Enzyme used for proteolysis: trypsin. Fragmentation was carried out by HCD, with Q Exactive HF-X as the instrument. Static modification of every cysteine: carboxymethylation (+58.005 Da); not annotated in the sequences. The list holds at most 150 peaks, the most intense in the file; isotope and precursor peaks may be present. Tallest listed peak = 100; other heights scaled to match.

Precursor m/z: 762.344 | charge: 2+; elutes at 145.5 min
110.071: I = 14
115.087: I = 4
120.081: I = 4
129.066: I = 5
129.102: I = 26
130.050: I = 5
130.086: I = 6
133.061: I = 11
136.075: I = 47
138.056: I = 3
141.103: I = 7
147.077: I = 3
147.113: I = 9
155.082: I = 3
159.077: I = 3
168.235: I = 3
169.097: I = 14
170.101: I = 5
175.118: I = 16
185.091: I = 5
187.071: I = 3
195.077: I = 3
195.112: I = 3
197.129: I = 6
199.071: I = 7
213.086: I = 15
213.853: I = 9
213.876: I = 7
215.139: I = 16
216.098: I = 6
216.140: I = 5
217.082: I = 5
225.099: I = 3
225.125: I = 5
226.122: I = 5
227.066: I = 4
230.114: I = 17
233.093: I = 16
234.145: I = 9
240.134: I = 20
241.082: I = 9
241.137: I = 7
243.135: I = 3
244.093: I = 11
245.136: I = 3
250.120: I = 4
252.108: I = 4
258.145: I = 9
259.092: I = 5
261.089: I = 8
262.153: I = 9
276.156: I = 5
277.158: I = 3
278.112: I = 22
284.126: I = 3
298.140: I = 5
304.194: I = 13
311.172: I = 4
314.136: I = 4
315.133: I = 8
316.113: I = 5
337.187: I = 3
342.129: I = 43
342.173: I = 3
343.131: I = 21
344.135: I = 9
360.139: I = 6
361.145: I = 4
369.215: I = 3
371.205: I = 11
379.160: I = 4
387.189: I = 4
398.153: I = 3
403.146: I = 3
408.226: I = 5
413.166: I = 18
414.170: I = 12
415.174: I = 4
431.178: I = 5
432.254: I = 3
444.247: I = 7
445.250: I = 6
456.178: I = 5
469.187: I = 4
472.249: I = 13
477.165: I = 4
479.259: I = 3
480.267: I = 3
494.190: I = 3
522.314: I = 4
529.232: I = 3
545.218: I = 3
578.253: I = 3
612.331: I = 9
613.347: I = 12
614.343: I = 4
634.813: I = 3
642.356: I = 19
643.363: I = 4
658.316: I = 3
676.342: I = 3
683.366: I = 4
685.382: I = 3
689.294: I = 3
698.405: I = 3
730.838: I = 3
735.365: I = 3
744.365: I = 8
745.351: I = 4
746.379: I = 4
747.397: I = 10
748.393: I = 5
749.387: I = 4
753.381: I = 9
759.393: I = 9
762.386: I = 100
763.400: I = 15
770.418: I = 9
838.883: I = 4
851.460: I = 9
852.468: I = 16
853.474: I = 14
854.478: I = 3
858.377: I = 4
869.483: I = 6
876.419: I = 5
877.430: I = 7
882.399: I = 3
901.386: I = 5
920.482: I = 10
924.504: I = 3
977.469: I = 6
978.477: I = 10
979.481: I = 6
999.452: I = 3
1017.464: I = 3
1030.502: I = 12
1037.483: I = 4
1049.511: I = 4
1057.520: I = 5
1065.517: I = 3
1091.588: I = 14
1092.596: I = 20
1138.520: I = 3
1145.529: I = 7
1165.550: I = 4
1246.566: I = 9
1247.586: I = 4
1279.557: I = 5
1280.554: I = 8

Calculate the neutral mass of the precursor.
1522.673 Da. Working: subtract the proton mass 1.00728 from the m/z, then multiply by 2.

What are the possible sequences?
YNTDCVQGLTHSK (confidence 99%)

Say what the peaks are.
147.113 = y1 +K, 234.145 = y2 +S, 371.205 = y3 +H, 472.249 = y4 +T, 642.356 = y6 +GL, 770.418 = y7 +Q, 869.483 = y8 +V, 1030.502 = y9 +C, 1145.529 = y10 +D, 1246.566 = y11 +T, 278.112 = b2 +YN, 379.160 = b3 +T, 494.190 = b4 +D, 689.294 = b12(2+), 129.102 = y1-18, 130.086 = y1-17, 753.381 = y7-17, 851.460 = y8-18, 852.468 = y8-17, 261.089 = b2-17, 477.165 = b4-17, 250.120 = a2, 110.071 = imm(H), 136.075 = imm(Y), 643.363 = y6+i, 853.474 = y8-17+i, 854.478 = y8-17+2i

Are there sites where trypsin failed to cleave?
No missed cleavages.

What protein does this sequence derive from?
Sodium/potassium-transporting ATPase subunit alpha-3 (Atp1a3, Q6PIC6, Mus musculus), residues 45 to 57; number of other genes with the same peptide: 1.

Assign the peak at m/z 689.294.
The peak at m/z 689.294 is the ion b12(2+), which here means the first 12 residues (YNTDCVQGLTHS), charge 2+.